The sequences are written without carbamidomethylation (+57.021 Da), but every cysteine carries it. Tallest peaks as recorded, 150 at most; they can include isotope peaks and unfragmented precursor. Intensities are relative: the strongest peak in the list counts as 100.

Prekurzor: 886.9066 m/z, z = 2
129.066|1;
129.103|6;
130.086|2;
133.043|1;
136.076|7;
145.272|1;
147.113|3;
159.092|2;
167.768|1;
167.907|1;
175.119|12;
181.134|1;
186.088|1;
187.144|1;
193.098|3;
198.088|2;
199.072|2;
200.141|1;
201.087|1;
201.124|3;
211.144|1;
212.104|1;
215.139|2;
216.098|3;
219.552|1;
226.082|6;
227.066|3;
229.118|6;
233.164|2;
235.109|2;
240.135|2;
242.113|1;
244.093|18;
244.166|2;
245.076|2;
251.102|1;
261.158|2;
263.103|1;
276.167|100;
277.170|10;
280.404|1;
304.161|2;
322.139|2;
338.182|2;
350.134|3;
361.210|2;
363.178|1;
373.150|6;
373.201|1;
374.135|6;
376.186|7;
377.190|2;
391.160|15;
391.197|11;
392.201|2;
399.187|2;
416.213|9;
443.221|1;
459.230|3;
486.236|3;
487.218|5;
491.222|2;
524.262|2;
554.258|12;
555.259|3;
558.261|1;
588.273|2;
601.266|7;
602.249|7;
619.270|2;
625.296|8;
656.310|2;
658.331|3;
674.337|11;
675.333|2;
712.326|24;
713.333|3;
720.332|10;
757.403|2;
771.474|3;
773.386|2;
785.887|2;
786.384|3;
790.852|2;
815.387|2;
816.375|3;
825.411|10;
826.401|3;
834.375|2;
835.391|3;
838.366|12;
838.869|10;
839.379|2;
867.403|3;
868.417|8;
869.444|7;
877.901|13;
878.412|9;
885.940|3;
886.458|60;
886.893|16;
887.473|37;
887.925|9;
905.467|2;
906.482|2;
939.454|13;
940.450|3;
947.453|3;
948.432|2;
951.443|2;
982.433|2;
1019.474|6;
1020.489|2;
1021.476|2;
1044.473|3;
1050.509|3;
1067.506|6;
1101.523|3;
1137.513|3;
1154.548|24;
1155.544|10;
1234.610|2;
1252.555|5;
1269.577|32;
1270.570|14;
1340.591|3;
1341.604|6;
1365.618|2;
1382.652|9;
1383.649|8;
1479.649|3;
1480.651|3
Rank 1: QDFLDSQNLSAYN(+0.98)TR
P(correct): 99%
Modified residues: deamidation on N13 | Calculated monoisotopic mass: 1771.8013 Da | Precursor mass error: -1.5 ppm | Observed mass: 1771.799 Da | Order not fixed by the main ion series: Q1-D2
Peak assignments:
imm. Y	136.08
y1	175.12
int LS	201.12
a2	216.10
b2-18	226.08
b2-17	227.07
int LD	229.12
int FL-28	233.16
int AY	235.11
b2	244.09
int FL	261.16
int DF	263.10
y2	276.17
y2 iso1	277.17
int SAY	322.14
int AYN(+0.98)	350.13
b3-18	373.15
b3-17	374.14
int DFL	376.19
int DFL iso1	377.19
b3	391.16
y3	391.20
y3 iso1	392.20
b4-18	486.24
b4-17	487.22
y4	554.26
y4 iso1	555.26
b5-18	601.27
b5-17	602.25
b5	619.27
y5	625.30
y6	712.33
y6 iso1	713.33
y7	825.41
b7	834.38
p-18^2+	877.90
y8	939.45
y8 iso1	940.45
b9-17	1044.47
y9	1067.51
y10-17	1137.51
y10	1154.55
y10 iso1	1155.54
y11-17	1252.56
y11	1269.58
y11 iso1	1270.57
y12	1382.65
y12 iso1	1383.65
b13-18	1479.65
b13-18 iso1	1480.65

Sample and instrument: Species: Homo sapiens. MS2 fragmentation method: HCD.